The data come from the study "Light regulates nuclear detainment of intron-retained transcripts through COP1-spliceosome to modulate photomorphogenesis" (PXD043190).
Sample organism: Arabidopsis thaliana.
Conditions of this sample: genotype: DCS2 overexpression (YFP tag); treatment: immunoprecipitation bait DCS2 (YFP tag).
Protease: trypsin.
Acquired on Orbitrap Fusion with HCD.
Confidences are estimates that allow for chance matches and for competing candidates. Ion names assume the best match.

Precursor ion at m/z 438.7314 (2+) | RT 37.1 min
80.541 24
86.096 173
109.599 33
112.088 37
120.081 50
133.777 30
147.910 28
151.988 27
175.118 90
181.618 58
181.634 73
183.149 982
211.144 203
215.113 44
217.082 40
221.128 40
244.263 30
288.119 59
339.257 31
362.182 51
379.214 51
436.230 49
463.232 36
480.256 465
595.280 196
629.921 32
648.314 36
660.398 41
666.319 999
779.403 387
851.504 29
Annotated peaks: 86.096 is immonium L/I | 112.088 is immonium R-NH3 | 120.081 is immonium F | 175.118 is y1 | 183.149 is a2 | 211.144 is b2 | 215.113 is y2-NH3 | 217.082 is int DT | 288.119 is int ADT | 362.182 is y3-NH3 | 463.232 is y4-NH3 | 480.256 is y4 | 595.280 is y5 | 648.314 is y6-H2O | 666.319 is y6 | 779.403 is y7
Candidate sequences: {"PIADTFGR": 0.99}
Modifications: none
Elemental formula: C39H61N11O12
Precursor mass error: -2.1 ppm
Intensity explained: 87%
Bonds covered: 5 of 7
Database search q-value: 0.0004
Neutral mass: 875.448 Da
Order not shown by the fragments: T5-G7